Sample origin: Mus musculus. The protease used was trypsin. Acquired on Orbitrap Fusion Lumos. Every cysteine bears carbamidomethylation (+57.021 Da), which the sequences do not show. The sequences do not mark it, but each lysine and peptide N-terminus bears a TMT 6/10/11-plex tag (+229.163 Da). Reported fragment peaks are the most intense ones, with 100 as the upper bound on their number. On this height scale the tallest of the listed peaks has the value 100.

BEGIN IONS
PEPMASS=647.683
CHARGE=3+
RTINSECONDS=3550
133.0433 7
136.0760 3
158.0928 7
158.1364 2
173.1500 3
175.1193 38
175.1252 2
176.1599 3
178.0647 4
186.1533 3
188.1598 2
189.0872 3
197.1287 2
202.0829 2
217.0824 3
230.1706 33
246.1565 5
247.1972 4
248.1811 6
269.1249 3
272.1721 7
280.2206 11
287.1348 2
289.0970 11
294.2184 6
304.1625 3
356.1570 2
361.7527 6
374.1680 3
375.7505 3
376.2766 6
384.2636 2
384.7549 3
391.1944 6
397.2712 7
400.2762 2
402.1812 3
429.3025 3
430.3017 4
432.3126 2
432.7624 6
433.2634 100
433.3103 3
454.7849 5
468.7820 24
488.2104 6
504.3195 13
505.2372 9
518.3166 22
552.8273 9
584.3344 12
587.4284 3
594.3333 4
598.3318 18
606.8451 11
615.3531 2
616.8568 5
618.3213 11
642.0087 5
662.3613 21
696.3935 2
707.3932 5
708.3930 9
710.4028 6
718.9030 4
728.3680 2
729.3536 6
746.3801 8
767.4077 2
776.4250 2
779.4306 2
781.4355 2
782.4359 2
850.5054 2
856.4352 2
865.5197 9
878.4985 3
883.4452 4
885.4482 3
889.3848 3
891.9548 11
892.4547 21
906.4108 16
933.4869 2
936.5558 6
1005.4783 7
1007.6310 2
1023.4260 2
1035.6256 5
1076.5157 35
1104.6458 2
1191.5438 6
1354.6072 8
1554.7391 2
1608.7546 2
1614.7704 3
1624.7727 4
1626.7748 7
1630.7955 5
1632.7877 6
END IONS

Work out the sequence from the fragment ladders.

The precursor's neutral mass is 1940.027 Da, given m/z 647.683 and charge 3+.

The y series goes from the C-terminus, and its starting value is water plus a proton (19.018):
y1 175.1193: +156.1015 = R
y2 304.1625: +129.0432 = E
y3 391.1944: +87.0319 = S
y4 505.2372: +114.0428 = N
y5 618.3213: +113.0841 = L/I
y6 746.3801: +128.0588 = Q
y7 906.4108: +160.0307 = C(+57.02)
y8 1005.4783: +99.0675 = V
y9 1076.5157: +71.0374 = A
y10 1191.5438: +115.0281 = D
y11 1354.6072: +163.0634 = Y
From: last y ion; to: whole peptide (MH+); difference: 586.43 = K(+229.16) with the terminal +229.16

b series, reading in from the N-terminus, initial value a proton (1.007):
b1 587.4284: +586.4211 = K(+229.16) with the terminal +229.16
b3 865.5197: +278.0913 = possibly D + Y, or F + M, or M + M(+15.99)
b4 936.5558: +71.0361 = A
b5 1035.6256: +99.0698 = V

Matched peptide: KYDAVCQINSER. Calculated mass: 1940.019 Da. These steps cannot tell L from I.

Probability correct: 99%
Ion assignments: [(175.1193, "y1"), (304.1625, "y2"), (391.1944, "y3"), (505.2372, "y4"), (618.3213, "y5"), (746.3801, "y6"), (906.4108, "y7"), (1005.4783, "y8"), (1076.5157, "y9"), (1191.5438, "y10"), (1354.6072, "y11"), (587.4284, "b1"), (294.2184, "b1++"), (375.7505, "b2++"), (865.5197, "b3"), (433.2634, "b3++"), (936.5558, "b4"), (468.7820, "b4++"), (1035.6256, "b5"), (518.3166, "b5++"), (598.3318, "b6++"), (662.3613, "b7++"), (718.9030, "b8++"), (158.0928, "y1-NH3"), (287.1348, "y2-NH3"), (374.1680, "y3-NH3"), (488.2104, "y4-NH3"), (728.3680, "y6-H2O"), (729.3536, "y6-NH3"), (889.3848, "y7-NH3"), (767.4077, "b9-NH3++"), (1007.6310, "a5"), (642.0087, "parent-NH3+++"), (189.0872, "SE-CO internal"), (202.0829, "NS internal"), (217.0824, "SE internal"), (289.0970, "CQ internal"), (402.1812, "CQI internal"), (133.0433, "imm. C(cam)"), (136.0760, "imm. Y"), (230.1706, "intact tag")]